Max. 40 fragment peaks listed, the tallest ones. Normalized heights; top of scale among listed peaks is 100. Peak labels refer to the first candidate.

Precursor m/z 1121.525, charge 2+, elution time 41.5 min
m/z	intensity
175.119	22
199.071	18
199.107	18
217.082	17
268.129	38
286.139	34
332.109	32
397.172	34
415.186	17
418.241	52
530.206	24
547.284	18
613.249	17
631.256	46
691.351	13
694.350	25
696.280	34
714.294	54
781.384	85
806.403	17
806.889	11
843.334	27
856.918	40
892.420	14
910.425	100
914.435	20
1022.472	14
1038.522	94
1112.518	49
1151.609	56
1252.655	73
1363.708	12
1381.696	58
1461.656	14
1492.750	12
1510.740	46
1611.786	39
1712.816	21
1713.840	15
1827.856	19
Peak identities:
175.119	y1
418.241	y4
547.284	y5
694.350	y6
781.384	y7
910.425	y8
1038.522	y9
1151.609	y10
1252.655	y11
1381.696	y12
691.351	y12++
1510.740	y13
1611.786	y14
806.403	y14++
856.918	y15++
1827.856	y16
914.435	y16++
1022.472	y18++
199.107	b2
286.139	b3
415.186	b4
530.206	b5
631.256	b6
1461.656	b13
892.420	y8-H2O
268.129	b3-H2O
397.172	b4-H2O
613.249	b6-H2O
714.294	b7-H2O
843.334	b8-H2O
1112.518	precursor-H2O++
199.071	int SE-H2O
217.082	int SE
332.109	int SED
Interpretation: [+27.9949]-GLSEDTTEETLKESFEGSVR, 85% or other, 15%
Molecular formula: C93H148N24O40; Calculated monoisotopic mass: 2241.0285 Da; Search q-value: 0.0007; From protein: Nucleolin (Ncl, P09405); Protein's organism: Mus musculus; Measured neutral mass: 2241.035 Da; Order not fixed by the main ion series: G1-L2, G17-V19

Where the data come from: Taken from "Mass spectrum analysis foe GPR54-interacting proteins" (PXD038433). The origin of the sample is Mus musculus. Conditions of this sample: strain: RAW264.7; material: macrophage cell line whole-cell lysate; time: 20 minutes; extract: anti-Gpr54 immunoprecipitation, on-bead tryptic digest. Peptides were generated by digestion with trypsin. The peptide ions were fragmented by HCD; the mass spectrometer was Q Exactive.